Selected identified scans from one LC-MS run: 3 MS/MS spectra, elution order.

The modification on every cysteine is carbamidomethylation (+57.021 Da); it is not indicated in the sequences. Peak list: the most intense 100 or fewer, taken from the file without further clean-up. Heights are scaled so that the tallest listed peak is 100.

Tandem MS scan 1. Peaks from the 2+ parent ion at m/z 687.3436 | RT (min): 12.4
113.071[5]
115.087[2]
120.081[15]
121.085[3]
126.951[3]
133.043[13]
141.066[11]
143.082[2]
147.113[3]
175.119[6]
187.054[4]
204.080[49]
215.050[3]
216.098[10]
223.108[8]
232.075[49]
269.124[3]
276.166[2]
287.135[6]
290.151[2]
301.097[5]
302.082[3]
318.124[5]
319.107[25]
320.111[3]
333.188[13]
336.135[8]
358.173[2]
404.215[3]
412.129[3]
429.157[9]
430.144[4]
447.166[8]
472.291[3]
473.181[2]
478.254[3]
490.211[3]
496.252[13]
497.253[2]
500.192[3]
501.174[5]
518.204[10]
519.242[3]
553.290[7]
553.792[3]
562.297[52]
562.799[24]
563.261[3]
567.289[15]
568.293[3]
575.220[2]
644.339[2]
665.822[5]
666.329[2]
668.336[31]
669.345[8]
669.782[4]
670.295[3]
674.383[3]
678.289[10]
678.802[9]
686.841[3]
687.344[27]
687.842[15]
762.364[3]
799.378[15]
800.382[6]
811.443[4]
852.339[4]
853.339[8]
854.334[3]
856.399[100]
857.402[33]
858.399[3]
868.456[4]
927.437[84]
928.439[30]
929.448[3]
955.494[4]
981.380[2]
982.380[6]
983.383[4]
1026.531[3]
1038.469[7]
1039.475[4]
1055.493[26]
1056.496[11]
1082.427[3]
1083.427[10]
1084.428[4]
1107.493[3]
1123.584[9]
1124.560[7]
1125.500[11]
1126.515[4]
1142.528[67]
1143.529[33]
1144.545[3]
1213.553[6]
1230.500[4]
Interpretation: SYPASGHTTPLSR
Certainty: highly likely, 90%
Fragment annotation:
175.119 → y1
223.108 → a2
472.291 → y4
478.254 → y9^2
553.290 → y11-H2O^2
553.792 → y11-H2O^2 isotope
562.297 → y11^2
562.799 → y11^2 isotope
674.383 → y6
687.344 → precursor^2
687.842 → precursor^2 isotope
811.443 → y7
868.456 → y8
955.494 → y9
1026.531 → y10
1123.584 → y11
Another precursor seems to contribute: CASQAGMTAYGTR, charge 2, m/z 687.30; its peaks: b2 232.075, y2 276.166, b3 319.107, y3 333.188, b4 447.166, y4 496.252, b5 518.204, y5 567.289, b6 575.220, y6 668.336, y7 799.378, y8 856.399, y9 927.437, y10 1055.493, y11 1142.528

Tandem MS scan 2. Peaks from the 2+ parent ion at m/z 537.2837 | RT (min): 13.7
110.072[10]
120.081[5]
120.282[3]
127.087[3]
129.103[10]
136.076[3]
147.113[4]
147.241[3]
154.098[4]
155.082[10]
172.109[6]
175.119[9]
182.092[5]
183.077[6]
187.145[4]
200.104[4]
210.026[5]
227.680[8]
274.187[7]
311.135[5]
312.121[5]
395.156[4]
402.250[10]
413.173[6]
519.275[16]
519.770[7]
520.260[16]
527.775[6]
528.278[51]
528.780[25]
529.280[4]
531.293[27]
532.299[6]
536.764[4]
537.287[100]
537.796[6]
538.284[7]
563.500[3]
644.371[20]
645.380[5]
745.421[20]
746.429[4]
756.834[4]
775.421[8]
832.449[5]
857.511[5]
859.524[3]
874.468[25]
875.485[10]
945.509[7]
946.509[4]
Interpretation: QAETLEQVR
Certainty: almost certain, 99%
Fragment annotation:
172.109 → a2
175.119 → y1
182.092 → b2-H2O
183.077 → b2-NH3
200.104 → b2
274.187 → y2
311.135 → b3-H2O
312.121 → b3-NH3
402.250 → y3
413.173 → b4-NH3
528.278 → precursor-H2O^2
528.780 → precursor-H2O^2 isotope
529.280 → precursor-H2O^2 2nd isotope
531.293 → y4
532.299 → y4 isotope
537.287 → precursor^2
644.371 → y5
645.380 → y5 isotope
745.421 → y6
746.429 → y6 isotope
874.468 → y7
945.509 → y8
946.509 → y8 isotope

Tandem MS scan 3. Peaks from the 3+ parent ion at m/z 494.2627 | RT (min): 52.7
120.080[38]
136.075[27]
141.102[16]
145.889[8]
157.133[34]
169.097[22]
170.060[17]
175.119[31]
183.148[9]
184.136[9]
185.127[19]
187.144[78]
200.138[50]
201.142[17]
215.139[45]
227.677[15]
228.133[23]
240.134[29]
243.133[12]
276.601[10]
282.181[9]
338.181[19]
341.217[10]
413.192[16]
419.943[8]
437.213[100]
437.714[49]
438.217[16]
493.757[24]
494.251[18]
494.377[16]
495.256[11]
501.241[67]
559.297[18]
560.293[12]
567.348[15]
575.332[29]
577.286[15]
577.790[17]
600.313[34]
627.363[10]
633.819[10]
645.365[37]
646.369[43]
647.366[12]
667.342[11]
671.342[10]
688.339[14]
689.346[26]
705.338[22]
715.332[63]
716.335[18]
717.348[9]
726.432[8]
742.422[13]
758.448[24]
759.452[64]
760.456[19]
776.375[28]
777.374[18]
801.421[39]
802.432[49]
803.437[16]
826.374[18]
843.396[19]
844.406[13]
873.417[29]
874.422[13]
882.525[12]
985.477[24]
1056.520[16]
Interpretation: TILPAAAQDVYYR
Certainty: almost certain, 99%
Fragment annotation:
136.075 → Y immonium
175.119 → y1
187.144 → a2
215.139 → b2
240.134 → int. PAA
282.181 → int. LPA
338.181 → y2
413.192 → y6-H2O^2
501.241 → y3
567.348 → b6
577.286 → y10^2
577.790 → y10^2 isotope
600.313 → y4
633.819 → y11^2
715.332 → y5
716.335 → y5 isotope
826.374 → y6-NH3
843.396 → y6
844.406 → y6 isotope
985.477 → y8
1056.520 → y9

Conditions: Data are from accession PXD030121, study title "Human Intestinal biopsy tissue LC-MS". organism=Homo sapiens. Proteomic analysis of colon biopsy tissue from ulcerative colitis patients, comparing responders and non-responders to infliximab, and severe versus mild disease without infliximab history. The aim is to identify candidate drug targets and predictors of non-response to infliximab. Conditions of this sample: material: colon biopsy tissue; clinical group: severe ulcerative colitis; treatment: none (no infliximab history). The protein sample was treated with trypsin for digestion. Acquired on Orbitrap Exploris 480 with HCD.